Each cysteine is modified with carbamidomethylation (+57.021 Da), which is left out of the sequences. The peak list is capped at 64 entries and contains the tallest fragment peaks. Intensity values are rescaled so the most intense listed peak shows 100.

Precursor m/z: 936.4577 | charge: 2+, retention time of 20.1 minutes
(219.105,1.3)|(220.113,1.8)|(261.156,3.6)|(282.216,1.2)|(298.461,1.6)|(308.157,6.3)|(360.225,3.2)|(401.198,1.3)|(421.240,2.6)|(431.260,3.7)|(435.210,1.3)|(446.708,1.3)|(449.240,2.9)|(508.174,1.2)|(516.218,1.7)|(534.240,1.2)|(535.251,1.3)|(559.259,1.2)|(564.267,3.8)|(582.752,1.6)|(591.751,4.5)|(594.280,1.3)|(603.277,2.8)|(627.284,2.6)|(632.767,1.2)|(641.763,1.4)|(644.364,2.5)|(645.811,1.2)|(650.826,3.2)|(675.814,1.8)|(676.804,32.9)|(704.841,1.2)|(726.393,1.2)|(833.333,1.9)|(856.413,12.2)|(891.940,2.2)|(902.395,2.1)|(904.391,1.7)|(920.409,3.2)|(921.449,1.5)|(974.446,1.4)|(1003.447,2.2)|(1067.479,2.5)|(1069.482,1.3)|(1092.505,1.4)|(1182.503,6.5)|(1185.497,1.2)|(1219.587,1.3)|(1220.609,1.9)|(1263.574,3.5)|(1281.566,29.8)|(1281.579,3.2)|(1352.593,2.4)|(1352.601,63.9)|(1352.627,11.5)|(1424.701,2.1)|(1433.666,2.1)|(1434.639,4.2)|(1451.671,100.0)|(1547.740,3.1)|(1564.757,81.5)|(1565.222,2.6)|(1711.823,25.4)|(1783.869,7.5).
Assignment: YTLADGGGNAFDVAVIFAA
Estimated probability: 99%
Modified residues: none | Formula: C86H126N20O27 | Calculated mass: 1870.9101 Da | Intensity explained: 66% | Measured neutral mass: 1870.901 Da | Peptide ends: one end was not made by the enzyme
Annotation:
308.157 → y3
421.240 → y4
449.240 → b4
564.267 → b5
920.409 → b10
1067.479 → b11
1182.503 → b12
1281.579 → b13
1352.601 → b14
1451.671 → b15
1564.757 → b16
1711.823 → b17
603.277 → b6-H2O
902.395 → b10-H2O
1263.574 → b13-H2O
1433.666 → b15-H2O
1434.639 → b15-NH3
1547.740 → b16-NH3
360.225 → internal VIF

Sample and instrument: Proteins were proteolysed with trypsin. MS/MS on timsTOF Pro, fragmentation by CID.